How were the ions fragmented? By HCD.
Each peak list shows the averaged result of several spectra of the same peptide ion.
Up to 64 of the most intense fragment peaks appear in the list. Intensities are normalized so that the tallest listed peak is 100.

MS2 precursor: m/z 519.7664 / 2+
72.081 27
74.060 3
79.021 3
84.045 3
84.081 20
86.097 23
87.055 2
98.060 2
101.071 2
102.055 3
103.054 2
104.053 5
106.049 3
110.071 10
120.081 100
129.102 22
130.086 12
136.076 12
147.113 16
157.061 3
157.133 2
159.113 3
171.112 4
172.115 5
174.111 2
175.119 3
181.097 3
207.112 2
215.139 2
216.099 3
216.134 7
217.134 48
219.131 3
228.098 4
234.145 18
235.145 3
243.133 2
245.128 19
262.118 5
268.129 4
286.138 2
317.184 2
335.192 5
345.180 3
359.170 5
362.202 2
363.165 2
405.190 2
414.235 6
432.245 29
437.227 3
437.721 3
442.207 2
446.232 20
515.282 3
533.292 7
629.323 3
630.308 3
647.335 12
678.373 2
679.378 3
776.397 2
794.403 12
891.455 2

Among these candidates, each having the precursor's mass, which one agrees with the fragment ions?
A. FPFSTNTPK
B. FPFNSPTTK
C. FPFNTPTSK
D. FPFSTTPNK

Answer: C

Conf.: confident, 99%
Fragment assignments:
| m/z | ion |
|---|---|
| 147.11 | y1+ |
| 234.15 | y2+ |
| 335.19 | y3+ |
| 432.25 | y4+ |
| 533.29 | y5+ |
| 647.34 | y6+ |
| 794.40 | y7+ |
| 891.46 | y8+ |
| 446.23 | y8++ |
| 245.13 | b2+ |
| 129.10 | y1-H2O+ |
| 130.09 | y1-NH3+ |
| 216.13 | y2-H2O+ |
| 317.18 | y3-H2O+ |
| 414.24 | y4-H2O+ |
| 515.28 | y5-H2O+ |
| 629.32 | y6-H2O+ |
| 630.31 | y6-NH3+ |
| 776.40 | y7-H2O+ |
| 437.23 | y8-H2O++ |
| 437.72 | y8-NH3++ |
| 217.13 | a2+ |
| 216.10 | internal NT |
| 262.12 | internal FN |
| 268.13 | internal PTS-H2O |
| 286.14 | internal PTS |
| 359.17 | internal PFN |
| 363.17 | internal FNT |
| 74.06 | T immonium |
| 84.08 | K-NH3 immonium |
| 87.06 | N immonium |
| 120.08 | F immonium |
| 235.15 | y2+ M+1 |